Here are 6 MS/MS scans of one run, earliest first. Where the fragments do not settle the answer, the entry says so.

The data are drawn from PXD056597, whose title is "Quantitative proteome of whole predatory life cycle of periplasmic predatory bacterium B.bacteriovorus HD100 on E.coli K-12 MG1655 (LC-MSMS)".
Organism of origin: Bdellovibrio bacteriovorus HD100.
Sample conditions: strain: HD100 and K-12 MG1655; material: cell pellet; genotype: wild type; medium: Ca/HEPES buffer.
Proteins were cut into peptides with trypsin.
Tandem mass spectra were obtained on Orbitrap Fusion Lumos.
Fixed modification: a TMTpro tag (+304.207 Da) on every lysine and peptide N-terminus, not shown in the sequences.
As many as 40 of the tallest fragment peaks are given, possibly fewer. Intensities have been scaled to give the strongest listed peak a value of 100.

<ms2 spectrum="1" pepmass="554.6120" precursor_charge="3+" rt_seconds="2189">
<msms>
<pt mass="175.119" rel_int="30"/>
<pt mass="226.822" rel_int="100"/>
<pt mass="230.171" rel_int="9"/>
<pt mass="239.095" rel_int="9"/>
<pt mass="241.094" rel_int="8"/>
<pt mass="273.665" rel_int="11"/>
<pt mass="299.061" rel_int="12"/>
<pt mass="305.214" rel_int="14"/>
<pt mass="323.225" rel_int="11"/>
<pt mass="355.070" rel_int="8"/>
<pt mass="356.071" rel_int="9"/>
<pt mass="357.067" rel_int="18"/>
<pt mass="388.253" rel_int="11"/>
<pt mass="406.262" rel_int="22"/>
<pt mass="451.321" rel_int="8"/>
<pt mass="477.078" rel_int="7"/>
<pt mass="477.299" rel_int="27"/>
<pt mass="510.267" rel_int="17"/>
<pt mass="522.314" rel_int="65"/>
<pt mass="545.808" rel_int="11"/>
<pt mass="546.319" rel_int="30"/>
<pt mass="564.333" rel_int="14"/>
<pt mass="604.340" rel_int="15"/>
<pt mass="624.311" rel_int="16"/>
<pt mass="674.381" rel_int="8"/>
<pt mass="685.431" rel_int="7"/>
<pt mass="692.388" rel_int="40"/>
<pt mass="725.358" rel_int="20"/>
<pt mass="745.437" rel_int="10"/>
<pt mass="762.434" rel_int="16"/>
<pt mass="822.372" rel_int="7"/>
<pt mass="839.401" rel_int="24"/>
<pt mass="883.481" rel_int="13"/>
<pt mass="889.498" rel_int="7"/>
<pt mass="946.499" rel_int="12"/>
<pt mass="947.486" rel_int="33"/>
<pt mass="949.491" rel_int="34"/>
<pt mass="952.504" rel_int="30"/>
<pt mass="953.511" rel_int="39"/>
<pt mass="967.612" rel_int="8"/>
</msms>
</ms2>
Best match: TASQMNTNATYR
Certainty: very high, 99%
Also possible: none found
Mods: only the fixed ones
Precursor mass error: -1.3 ppm
Bonds covered: 9 of 11
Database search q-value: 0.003
Assignments: 175.119 [y1+], 305.214 [cleaved tag], 406.262 [b1+], 477.299 [b2+], 510.267 [y4+], 546.319 [b3-H2O+], 564.333 [b3+], 624.311 [y5+], 674.381 [b4-H2O+], 692.388 [b4+], 725.358 [y6+], 822.372 [y7-NH3+], 839.401 [y7+]

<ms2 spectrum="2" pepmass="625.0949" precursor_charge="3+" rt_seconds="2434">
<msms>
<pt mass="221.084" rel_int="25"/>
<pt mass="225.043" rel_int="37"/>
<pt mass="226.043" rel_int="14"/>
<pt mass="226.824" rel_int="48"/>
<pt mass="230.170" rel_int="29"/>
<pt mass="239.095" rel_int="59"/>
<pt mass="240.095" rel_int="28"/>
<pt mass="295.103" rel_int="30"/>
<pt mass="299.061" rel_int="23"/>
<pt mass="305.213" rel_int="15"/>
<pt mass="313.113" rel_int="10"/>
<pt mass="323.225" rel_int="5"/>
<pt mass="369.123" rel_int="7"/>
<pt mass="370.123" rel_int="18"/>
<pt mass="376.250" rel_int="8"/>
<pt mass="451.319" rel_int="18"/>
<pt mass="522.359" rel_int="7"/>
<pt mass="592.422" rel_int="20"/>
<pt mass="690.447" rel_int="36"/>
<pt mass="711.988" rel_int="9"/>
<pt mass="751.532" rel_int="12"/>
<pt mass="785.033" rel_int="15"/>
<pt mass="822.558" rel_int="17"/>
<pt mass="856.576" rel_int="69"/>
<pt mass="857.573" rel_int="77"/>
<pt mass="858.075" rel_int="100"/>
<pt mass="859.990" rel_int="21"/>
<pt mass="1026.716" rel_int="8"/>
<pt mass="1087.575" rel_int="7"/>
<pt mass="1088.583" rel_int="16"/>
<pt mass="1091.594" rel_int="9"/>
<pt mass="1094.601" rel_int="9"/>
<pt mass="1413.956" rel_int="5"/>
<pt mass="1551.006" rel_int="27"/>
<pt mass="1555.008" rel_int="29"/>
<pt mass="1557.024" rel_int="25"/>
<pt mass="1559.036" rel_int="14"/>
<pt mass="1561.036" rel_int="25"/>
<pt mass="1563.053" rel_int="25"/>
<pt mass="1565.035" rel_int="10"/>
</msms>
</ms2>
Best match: unidentified

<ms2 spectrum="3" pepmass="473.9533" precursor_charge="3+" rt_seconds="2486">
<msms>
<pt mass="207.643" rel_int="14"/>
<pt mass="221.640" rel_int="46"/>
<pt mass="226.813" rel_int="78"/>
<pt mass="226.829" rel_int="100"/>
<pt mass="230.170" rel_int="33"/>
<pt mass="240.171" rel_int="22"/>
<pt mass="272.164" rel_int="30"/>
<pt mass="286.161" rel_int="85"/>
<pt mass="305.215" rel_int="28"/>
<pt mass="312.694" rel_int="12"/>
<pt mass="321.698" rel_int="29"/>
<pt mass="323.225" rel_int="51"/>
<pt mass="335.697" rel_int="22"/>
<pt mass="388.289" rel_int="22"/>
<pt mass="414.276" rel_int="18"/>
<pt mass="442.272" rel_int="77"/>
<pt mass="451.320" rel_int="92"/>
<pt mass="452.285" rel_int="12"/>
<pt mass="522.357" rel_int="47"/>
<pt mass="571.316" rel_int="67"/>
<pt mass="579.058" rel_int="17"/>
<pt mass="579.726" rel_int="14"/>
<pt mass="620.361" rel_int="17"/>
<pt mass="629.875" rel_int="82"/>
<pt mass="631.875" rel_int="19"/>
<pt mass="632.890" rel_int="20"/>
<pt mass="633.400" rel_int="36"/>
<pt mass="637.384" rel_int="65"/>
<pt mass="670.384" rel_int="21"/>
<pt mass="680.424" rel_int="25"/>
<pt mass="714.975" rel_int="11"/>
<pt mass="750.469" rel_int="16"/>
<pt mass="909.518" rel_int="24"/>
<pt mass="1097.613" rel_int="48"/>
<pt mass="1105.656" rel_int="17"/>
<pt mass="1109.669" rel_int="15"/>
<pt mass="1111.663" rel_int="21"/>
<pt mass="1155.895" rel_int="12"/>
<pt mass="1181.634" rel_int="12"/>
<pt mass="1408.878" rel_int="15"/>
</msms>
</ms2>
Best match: not identified

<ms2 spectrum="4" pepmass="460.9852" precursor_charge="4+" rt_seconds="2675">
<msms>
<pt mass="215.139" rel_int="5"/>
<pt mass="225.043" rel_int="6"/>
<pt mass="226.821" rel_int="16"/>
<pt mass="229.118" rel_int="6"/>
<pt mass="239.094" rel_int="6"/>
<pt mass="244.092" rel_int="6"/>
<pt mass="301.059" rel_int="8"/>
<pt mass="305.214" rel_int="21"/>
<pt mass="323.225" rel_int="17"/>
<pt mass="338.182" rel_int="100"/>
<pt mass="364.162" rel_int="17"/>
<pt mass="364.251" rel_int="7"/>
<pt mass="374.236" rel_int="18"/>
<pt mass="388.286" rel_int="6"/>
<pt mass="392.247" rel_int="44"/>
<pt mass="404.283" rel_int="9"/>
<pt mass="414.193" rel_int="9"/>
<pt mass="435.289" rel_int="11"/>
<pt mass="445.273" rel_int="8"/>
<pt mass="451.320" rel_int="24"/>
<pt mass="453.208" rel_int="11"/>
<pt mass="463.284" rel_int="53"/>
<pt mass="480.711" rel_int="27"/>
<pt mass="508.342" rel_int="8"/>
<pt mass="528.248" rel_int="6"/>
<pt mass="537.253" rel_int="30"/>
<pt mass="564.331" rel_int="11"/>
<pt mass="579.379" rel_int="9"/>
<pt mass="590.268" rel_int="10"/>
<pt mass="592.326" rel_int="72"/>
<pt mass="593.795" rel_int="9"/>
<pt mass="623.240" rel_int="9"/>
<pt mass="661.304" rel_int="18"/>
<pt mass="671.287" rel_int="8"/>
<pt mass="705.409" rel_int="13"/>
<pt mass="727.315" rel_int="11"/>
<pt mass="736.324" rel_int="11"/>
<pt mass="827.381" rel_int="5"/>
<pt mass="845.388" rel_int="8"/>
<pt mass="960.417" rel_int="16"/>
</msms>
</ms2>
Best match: no confident match

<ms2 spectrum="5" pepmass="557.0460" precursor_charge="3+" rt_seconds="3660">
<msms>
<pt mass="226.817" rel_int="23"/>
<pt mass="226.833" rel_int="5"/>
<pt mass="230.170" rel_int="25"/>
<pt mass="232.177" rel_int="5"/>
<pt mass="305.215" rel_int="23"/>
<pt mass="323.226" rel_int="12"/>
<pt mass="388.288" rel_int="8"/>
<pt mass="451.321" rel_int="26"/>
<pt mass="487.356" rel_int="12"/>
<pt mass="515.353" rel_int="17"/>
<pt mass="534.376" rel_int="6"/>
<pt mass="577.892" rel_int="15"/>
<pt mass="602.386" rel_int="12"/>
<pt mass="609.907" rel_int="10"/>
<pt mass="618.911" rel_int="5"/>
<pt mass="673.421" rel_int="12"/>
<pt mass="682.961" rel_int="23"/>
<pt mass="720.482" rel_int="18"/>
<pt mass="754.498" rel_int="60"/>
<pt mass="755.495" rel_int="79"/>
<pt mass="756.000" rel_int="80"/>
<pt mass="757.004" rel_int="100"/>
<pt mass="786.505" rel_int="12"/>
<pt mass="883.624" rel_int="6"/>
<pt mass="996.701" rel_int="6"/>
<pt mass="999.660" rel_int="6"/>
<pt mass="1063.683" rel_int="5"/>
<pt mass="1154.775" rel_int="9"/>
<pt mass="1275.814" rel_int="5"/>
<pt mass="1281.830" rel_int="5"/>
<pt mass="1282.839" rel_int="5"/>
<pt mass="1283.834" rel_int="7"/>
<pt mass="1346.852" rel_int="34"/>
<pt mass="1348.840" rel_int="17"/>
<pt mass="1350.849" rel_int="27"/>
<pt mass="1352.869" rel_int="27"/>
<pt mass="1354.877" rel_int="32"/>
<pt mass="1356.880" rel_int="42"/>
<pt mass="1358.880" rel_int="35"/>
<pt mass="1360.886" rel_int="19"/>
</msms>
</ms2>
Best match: PISALKK
Certainty: high, 85%
Also possible: none found
Mods: only the fixed ones
Precursor mass error: +2.5 ppm
Bonds covered: 5 of 6
Assignments: 305.215 [cleaved tag], 451.321 [y1+], 487.356 [a2+], 515.353 [b2+], 534.376 [y4++], 577.892 [y5++], 602.386 [b3+], 609.907 [b6++], 673.421 [b4+], 786.505 [b5+], 883.624 [y2+], 996.701 [y3+], 1154.775 [y5+]

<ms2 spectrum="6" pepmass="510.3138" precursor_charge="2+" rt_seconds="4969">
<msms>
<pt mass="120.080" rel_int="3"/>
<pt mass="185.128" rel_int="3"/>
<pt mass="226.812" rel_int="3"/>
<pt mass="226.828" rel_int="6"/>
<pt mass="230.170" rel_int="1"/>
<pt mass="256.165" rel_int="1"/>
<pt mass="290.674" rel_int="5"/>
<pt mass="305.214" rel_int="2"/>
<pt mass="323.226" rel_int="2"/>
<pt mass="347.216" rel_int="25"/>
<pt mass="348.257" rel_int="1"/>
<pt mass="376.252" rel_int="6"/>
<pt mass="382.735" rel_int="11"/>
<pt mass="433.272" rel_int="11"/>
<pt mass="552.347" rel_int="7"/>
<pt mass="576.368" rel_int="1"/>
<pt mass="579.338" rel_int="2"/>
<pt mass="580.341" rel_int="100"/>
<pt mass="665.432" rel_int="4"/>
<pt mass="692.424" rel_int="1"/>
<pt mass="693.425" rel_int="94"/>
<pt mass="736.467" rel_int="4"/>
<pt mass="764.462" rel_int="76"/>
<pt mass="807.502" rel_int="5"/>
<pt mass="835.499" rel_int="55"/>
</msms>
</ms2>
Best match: unassigned